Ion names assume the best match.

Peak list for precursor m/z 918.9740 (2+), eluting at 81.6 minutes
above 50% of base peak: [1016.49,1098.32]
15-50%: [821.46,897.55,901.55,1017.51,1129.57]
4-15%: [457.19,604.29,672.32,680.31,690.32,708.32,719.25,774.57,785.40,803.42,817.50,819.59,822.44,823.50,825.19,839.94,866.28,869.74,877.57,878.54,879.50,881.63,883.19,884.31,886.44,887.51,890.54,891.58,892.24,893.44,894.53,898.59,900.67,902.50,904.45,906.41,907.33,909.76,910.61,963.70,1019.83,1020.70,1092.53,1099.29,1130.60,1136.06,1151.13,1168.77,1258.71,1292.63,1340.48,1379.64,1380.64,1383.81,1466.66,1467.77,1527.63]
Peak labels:
457.19	y3
604.29	y4
680.31	a7
690.32	b7-H2O
708.32	b7
719.25	y5
803.42	b8-H2O
821.46	b8
822.44	b8 13C
839.94	y14++
904.45	b9-H2O
1016.49	y8
1017.51	y8 13C
1129.57	y9
1130.60	y9 13C
1292.63	y10
1379.64	y11
1380.64	b13
1466.66	y12
1467.77	y12 13C
1527.63	b14
Call: SALVSSYITPVDFFYK, probability 99%
Elemental formula: C89H129N17O25; Monoisotopic mass: 1835.9346 Da; Precursor error: -0.6 ppm; Explained intensity: 40%; Residues whose order the peaks leave open: S1-A2, L3-V4, T9-V11, Y15-K16

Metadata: Only two runs are present: one labelled as a control and one labelled 'PDSSalt', probably a salt treatment or a different sample type. Digested with trypsin. Fragmentation | CID. Fragment masses are of low resolution, good to about 0.5 m/z.